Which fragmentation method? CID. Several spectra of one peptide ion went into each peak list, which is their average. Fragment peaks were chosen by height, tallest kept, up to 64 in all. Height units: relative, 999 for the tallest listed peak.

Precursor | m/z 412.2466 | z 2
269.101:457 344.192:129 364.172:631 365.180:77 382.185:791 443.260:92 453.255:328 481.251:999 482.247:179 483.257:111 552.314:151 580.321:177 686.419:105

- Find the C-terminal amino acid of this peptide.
  It is lysine (K).

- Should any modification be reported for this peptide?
  Nope.

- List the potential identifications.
  HMLVVPK [high, 99%]

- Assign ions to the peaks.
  {"269.10": "b2", "344.19": "MLV internal", "364.17": "b3-H2O", "365.18": "b3-H2O+i", "382.19": "b3", "443.26": "MLVV internal", "453.26": "a4", "481.25": "b4", "482.25": "b4+i", "483.26": "b4+2i", "580.32": "b5", "686.42": "y6"}

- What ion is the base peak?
  The signal at m/z 481.251 is annotated b4: the first 4 residues (HMLV), charge 1+.

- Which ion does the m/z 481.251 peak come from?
  The identity of the m/z 481.251 peak is b4: the first 4 residues (HMLV), charge 1+.

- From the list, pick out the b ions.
  b2, b3, b4 and b5.

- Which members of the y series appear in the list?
  y6.